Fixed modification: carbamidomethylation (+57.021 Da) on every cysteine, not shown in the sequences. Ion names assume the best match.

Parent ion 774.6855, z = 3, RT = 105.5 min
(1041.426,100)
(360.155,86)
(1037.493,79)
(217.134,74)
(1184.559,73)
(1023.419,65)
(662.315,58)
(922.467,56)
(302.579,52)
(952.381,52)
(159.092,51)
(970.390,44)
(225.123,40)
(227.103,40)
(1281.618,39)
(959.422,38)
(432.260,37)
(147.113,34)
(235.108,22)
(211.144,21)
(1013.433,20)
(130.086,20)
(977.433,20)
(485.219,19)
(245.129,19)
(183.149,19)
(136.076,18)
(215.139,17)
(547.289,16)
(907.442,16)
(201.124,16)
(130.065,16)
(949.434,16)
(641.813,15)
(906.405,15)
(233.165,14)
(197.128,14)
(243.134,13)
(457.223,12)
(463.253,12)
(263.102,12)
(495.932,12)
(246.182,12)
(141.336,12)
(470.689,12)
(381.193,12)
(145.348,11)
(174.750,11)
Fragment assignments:
1041.426	b(10)
360.155	internal PFD
1037.493	y(8)
217.134	internal PF-CO
1184.559	y(9)
1023.419	b(10)-H2O
662.315	y(5)
922.467	y(7)
952.381	b(9)-H2O
159.092	imm W
970.390	b(9)
227.103	internal PE
1281.618	y(10)
432.260	y(3)
147.113	y(1)
235.108	internal FD-CO
1013.433	a(10)
130.086	y(1)-NH3
977.433	b(10)-CH4SO
485.219	b(4)
245.129	internal PF
547.289	y(4)
197.128	b(2)-CH4SO
457.223	a(4)
263.102	internal FD
246.182	y(2)
Ranked matches:
1. LM[Oxidation]SHPEDGSAPFDFIDDWVK (98%)
Chemical formula: C105H148N24O34S | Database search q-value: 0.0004 | Protein's organism: Cajanus cajan | Observed mass: 2321.035 Da | Residues the ladder does not order: L1-H4, P5-S9, F14-I15

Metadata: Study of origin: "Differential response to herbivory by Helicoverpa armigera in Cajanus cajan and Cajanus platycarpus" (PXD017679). Sample origin: Cajanus cajan. Experimental condition: material: leaf. Digestion enzyme: trypsin. Acquired on Q Exactive HF.